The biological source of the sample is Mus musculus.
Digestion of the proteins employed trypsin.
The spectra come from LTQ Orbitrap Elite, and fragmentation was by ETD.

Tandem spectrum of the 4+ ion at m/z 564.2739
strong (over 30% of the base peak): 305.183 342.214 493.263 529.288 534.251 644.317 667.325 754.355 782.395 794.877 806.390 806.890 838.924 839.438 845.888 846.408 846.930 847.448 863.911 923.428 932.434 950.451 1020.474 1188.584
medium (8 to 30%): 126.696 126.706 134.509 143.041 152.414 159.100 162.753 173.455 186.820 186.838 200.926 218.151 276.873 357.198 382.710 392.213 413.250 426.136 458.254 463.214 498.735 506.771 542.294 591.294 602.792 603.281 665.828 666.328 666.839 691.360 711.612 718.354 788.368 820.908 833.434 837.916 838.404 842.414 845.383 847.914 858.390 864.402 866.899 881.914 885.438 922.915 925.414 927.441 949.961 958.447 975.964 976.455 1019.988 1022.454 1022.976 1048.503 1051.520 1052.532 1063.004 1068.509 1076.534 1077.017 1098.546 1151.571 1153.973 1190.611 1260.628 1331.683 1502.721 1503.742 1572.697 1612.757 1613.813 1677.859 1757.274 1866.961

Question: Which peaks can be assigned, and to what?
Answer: 159.100 (z1) | 218.151 (c2) | 305.183 (c3) | 357.198 (z3) | 392.213 (c4) | 458.254 (z4) | 463.214 (z9(2+)) | 493.263 (c5) | 498.735 (z10(2+)) | 529.288 (z5) | 534.251 (z11(2+)) | 602.792 (z12(2+)) | 644.317 (z6) | 665.828 (c14(2+)) | 667.325 (c7) | 754.355 (c8) | 788.368 (z8) | 794.877 (z16(2+)) | 806.390 (c17(2+)) | 806.890 (c17(2+) isotope) | 838.404 (z17(2+)) | 863.911 (c18(2+)) | 881.914 (z18(2+)) | 925.414 (z9) | 932.434 (z19(2+)) | 949.961 (c20(2+)) | 975.964 (z20(2+)) | 1051.520 (c11) | 1052.532 (c11 isotope) | 1068.509 (z11+1) | 1188.584 (c12)

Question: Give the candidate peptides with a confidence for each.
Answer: SLSSTSSSVPTHAAHSGDATTPR (confidence 99%)

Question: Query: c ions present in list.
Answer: c2, c3, c4, c5, c7, c8, c11, c12, c14, c17, c18 and c20.

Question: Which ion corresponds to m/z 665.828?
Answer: The peak at m/z 665.828 comes from c14(2+), that is, the first 14 residues (SLSSTSSSVPTHAA), charge 2+.

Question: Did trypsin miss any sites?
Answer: No, none.